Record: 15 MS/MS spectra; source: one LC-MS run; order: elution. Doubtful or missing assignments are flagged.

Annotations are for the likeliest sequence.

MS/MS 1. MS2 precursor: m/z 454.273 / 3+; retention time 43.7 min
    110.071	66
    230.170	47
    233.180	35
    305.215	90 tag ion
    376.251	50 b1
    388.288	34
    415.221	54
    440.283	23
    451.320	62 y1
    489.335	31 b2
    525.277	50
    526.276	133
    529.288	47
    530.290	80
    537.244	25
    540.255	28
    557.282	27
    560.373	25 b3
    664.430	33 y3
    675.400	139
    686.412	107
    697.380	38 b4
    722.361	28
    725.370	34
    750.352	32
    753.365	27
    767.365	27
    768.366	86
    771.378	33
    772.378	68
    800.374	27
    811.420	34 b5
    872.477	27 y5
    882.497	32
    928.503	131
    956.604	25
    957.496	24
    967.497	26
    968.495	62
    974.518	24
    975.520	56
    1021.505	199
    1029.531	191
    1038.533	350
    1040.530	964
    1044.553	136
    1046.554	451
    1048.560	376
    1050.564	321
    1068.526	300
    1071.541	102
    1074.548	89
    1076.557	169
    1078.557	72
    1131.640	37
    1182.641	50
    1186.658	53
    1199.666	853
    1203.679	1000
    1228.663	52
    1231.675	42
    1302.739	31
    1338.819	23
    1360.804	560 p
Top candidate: (tmtpro)-AIADNVK(tmtpro) with a sodium ion in place of a proton (+21.982 Da) (unlocalised) (prob. 40%) / anything else (prob. 60%)

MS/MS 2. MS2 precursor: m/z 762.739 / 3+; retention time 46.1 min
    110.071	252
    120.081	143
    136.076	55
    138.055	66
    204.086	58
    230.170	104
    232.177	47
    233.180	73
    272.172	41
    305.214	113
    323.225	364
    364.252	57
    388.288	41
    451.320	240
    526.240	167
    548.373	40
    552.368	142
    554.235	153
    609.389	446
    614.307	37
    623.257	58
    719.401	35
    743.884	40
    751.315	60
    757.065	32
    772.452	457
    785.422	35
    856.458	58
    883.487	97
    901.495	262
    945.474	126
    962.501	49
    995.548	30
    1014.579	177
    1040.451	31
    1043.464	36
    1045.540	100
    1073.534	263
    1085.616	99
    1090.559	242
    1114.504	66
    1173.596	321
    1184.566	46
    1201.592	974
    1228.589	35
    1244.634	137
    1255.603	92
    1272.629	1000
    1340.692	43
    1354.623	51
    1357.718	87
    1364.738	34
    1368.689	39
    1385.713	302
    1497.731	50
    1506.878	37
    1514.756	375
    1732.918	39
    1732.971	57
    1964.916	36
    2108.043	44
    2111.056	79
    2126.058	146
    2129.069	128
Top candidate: unassigned

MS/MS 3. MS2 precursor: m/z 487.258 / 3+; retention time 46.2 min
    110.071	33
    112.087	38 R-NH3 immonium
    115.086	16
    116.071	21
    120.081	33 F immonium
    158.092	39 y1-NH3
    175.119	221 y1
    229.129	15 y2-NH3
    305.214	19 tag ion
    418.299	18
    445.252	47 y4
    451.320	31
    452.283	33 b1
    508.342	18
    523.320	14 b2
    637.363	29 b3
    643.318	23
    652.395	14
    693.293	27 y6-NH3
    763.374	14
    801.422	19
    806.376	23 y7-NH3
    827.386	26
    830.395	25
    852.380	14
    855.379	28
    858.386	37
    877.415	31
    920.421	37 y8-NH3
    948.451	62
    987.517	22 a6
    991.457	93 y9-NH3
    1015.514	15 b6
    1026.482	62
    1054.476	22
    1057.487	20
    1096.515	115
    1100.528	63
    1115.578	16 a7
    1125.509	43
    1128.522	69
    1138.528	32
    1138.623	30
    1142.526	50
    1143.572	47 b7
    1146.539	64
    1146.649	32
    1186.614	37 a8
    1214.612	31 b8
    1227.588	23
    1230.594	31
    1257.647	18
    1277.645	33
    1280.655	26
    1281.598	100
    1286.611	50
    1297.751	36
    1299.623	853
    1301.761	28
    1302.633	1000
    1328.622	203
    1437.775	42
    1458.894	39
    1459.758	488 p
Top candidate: (tmtpro)-FANLNEQAAR, carrying a sodium ion in place of a proton (+21.982 Da) at an undetermined site (prob. 40%) / anything else (prob. 60%)

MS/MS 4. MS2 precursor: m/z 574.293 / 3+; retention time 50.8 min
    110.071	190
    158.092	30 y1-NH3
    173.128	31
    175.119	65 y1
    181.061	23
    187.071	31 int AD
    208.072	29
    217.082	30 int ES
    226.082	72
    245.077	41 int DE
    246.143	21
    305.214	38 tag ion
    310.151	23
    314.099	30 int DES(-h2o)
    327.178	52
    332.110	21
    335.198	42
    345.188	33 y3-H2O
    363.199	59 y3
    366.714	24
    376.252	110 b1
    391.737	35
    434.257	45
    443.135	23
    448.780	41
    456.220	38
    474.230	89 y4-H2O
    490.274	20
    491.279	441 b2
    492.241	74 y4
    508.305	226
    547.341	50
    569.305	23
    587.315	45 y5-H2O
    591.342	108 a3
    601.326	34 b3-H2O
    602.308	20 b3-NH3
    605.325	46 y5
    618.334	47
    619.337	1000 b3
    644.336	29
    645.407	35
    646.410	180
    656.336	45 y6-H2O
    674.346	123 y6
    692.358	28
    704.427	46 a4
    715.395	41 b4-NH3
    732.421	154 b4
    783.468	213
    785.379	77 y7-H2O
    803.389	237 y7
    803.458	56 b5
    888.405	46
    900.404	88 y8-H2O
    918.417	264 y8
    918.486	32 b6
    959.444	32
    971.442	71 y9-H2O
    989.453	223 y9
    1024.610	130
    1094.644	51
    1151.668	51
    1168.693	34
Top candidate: (tmtpro)-ADQLADES(-h2o)LESTR (prob. 30%) / (tmtpro)-ADQLADESLE(-h2o)STR (prob. 25%) / (tmtpro)-ADQLADESLEST(-h2o)R (prob. 20%) / (tmtpro)-ADQLADESLES(-h2o)TR (prob. 15%) / anything else (prob. 10%)
Same sequence; the site is what is uncertain.

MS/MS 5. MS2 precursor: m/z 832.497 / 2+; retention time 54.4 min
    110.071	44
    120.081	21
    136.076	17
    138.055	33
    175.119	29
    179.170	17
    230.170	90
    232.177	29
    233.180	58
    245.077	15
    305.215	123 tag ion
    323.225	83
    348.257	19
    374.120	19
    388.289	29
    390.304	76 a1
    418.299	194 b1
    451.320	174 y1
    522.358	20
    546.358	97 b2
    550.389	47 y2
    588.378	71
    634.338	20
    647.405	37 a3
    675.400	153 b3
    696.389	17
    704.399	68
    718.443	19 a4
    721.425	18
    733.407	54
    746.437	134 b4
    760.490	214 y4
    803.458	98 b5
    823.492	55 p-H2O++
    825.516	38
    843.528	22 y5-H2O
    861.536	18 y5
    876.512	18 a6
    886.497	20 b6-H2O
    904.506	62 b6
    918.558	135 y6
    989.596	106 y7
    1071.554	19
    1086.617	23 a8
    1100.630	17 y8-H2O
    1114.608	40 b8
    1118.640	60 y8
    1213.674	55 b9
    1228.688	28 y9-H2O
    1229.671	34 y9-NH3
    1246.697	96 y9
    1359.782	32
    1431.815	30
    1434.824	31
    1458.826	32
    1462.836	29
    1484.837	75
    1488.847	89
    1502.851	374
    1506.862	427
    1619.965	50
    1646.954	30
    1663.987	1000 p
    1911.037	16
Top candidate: (tmtpro)-IQEAGTE(-h2o)VVK(tmtpro) (prob. 85%) / anything else (prob. 15%)

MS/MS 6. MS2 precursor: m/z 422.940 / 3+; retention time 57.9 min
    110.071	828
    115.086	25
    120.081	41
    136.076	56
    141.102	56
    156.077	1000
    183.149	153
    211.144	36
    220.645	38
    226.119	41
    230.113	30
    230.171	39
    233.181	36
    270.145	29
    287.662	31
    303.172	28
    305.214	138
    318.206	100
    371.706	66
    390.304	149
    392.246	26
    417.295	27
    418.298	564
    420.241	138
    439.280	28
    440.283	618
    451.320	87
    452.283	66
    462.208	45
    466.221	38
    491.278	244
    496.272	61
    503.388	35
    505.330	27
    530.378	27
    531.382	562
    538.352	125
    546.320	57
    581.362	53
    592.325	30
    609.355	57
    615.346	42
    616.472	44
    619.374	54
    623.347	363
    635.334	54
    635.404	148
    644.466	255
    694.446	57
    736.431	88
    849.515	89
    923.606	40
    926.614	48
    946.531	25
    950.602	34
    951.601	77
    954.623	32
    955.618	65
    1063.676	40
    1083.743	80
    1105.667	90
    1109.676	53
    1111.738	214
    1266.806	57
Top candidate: unidentified

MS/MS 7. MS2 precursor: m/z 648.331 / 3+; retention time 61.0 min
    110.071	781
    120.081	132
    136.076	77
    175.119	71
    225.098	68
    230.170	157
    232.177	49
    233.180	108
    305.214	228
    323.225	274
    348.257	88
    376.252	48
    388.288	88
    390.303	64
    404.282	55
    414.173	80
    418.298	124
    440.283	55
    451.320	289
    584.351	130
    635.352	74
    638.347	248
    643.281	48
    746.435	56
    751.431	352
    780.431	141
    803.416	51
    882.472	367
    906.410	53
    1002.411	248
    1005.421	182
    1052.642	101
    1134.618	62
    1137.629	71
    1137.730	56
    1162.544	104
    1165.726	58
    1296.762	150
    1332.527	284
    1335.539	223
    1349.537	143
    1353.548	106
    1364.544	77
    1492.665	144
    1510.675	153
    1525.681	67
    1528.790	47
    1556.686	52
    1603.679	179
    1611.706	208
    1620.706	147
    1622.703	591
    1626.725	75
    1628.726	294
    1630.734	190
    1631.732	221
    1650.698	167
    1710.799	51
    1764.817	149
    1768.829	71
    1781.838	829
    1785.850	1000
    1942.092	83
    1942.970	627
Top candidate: none found

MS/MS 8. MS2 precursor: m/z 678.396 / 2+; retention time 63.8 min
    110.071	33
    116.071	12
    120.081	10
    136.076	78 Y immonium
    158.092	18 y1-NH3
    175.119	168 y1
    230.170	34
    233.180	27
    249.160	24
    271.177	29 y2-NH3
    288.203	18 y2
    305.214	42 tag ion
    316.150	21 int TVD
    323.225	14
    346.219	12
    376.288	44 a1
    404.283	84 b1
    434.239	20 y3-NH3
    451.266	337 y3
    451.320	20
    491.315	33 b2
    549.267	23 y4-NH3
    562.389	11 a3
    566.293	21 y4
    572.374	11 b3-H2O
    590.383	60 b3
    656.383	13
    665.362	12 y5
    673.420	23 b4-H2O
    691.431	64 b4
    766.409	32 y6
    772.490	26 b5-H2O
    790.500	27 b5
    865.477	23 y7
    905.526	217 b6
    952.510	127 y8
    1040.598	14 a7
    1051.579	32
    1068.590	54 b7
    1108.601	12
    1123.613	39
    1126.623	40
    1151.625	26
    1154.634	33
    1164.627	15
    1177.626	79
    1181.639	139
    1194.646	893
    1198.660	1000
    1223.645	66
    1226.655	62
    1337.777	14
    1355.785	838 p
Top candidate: (tmtpro)-VSVTVDYIR (prob. 99%)

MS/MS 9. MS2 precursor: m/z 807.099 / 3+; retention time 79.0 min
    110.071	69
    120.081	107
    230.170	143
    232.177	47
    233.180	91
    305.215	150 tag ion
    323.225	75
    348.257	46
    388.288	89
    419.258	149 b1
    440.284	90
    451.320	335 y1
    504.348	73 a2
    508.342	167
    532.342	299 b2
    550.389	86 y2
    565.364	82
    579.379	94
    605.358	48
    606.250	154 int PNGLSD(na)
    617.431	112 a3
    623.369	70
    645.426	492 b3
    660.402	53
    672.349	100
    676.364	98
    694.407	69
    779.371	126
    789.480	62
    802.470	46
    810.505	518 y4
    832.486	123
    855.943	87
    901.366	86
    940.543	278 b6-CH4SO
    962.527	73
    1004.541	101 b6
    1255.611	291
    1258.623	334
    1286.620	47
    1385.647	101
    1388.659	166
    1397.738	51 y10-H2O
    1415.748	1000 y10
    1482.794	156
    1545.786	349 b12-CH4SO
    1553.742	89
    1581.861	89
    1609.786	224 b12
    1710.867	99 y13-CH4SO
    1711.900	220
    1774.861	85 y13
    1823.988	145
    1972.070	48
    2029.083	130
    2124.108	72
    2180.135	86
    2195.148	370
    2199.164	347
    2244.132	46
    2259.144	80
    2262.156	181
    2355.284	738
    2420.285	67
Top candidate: (tmtpro)-NLIPM(ox)DPNGLSDPYVK(tmtpro) plus a sodium ion in place of a proton (+21.982 Da), site not determined (prob. 35%) / (tmtpro)-NLIP(ox)MDPNGLSDPYVK(tmtpro) plus a sodium ion in place of a proton (+21.982 Da), site not determined (prob. 5%) / anything else (prob. 60%)
Same sequence; the site is what is uncertain.

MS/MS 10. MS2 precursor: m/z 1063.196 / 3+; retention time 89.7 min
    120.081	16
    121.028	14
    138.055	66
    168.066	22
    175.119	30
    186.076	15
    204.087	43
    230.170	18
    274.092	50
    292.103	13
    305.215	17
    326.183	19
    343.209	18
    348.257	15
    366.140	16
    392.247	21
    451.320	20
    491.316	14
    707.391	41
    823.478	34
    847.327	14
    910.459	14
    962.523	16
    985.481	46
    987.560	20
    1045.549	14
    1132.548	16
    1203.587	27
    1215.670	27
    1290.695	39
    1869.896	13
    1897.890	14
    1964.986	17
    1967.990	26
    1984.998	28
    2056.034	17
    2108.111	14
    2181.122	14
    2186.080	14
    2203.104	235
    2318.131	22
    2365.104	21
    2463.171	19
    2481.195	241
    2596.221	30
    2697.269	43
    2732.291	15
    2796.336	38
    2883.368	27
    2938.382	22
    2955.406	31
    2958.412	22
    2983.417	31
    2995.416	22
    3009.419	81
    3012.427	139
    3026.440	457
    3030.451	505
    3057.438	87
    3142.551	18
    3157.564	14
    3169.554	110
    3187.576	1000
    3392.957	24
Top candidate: unidentified

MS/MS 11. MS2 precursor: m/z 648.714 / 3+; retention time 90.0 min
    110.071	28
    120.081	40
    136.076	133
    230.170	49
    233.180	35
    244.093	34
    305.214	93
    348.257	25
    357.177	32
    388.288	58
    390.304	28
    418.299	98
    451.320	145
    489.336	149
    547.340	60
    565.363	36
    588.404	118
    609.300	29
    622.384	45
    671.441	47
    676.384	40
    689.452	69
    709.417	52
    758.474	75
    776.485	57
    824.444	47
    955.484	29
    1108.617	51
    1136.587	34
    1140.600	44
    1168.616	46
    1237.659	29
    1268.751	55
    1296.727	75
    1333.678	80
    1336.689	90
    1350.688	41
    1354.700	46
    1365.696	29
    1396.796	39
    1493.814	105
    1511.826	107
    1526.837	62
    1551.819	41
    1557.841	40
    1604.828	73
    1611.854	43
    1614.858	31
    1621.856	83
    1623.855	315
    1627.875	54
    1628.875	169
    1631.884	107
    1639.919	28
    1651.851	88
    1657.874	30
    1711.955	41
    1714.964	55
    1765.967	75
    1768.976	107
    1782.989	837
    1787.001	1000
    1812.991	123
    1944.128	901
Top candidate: unassigned

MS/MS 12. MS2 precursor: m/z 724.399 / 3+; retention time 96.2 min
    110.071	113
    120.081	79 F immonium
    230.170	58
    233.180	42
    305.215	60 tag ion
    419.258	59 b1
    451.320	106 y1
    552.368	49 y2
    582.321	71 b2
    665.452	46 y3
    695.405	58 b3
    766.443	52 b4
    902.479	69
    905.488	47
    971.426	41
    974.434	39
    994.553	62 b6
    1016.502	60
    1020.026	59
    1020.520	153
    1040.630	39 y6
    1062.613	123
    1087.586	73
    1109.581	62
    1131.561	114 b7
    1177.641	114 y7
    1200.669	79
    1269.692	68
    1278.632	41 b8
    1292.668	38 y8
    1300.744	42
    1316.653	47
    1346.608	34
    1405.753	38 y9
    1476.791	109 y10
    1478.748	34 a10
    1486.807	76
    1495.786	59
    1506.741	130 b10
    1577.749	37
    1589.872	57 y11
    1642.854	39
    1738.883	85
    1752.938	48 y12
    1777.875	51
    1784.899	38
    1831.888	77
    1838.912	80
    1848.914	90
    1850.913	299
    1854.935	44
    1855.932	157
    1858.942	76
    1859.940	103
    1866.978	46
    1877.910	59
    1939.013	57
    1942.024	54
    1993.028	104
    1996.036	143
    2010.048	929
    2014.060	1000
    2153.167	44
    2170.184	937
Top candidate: (tmtpro)-NYIALDDFVELTK(tmtpro) with a sodium ion in place of a proton (+21.982 Da); the site is not settled (prob. 90%)

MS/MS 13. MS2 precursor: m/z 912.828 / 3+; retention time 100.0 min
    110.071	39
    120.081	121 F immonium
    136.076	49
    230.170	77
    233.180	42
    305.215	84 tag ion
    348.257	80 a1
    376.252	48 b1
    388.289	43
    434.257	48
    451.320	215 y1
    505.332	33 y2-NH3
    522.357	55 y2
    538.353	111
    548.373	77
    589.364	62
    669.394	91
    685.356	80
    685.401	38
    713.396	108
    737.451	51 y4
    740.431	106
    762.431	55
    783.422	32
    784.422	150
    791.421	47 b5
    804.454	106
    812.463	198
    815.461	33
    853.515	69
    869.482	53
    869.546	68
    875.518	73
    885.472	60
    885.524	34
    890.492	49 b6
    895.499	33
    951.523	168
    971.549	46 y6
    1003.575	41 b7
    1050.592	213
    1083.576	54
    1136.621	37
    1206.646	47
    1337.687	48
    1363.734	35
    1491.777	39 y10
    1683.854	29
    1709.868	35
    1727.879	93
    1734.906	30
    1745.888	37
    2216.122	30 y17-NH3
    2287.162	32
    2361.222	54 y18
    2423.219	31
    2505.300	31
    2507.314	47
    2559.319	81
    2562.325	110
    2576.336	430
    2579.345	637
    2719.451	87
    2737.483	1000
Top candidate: (tmtpro)-AQASEVLLEELQQSFSQAK(tmtpro), carrying a sodium ion in place of a proton (+21.982 Da) at an undetermined site (prob. 75%) / anything else (prob. 25%)

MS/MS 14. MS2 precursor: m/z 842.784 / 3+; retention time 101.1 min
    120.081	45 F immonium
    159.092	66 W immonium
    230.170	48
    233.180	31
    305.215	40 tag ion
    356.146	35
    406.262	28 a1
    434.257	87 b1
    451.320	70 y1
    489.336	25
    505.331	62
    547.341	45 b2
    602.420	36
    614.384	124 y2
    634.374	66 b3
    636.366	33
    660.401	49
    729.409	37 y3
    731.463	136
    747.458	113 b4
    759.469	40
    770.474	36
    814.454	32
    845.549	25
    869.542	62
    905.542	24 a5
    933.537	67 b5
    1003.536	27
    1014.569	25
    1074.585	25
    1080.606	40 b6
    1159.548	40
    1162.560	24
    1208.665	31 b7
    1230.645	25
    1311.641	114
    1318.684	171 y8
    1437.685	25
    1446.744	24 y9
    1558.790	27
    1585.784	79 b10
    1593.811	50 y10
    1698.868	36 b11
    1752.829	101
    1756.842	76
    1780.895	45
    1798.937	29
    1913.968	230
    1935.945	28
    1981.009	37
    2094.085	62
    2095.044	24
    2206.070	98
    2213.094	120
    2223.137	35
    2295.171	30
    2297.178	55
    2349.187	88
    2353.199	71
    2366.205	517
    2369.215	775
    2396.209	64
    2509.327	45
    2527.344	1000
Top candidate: (tmtpro)-EISLWFQPEELVDYK(tmtpro) with a sodium ion in place of a proton (+21.982 Da); the site is not settled (prob. 90%)

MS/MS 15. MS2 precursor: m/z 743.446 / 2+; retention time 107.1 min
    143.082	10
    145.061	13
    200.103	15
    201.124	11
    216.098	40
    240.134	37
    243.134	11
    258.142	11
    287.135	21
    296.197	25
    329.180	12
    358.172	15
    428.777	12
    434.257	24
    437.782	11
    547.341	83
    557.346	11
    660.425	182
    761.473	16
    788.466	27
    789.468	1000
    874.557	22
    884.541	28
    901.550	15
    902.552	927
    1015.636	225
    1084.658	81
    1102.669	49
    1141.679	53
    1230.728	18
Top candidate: unidentified

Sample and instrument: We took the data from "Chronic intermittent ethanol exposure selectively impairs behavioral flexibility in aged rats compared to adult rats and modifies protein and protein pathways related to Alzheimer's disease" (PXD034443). Sampled organism(s): Rattus norvegicus. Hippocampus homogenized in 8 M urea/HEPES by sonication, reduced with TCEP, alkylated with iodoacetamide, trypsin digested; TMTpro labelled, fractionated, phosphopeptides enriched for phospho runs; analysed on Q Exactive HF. Sample details: material: hippocampus; time: aged (70 weeks old at start); tmt mix: ethanol gavage and water gavage rats; fraction: 4. Protease for the digest: trypsin. Data acquired on Q Exactive HF.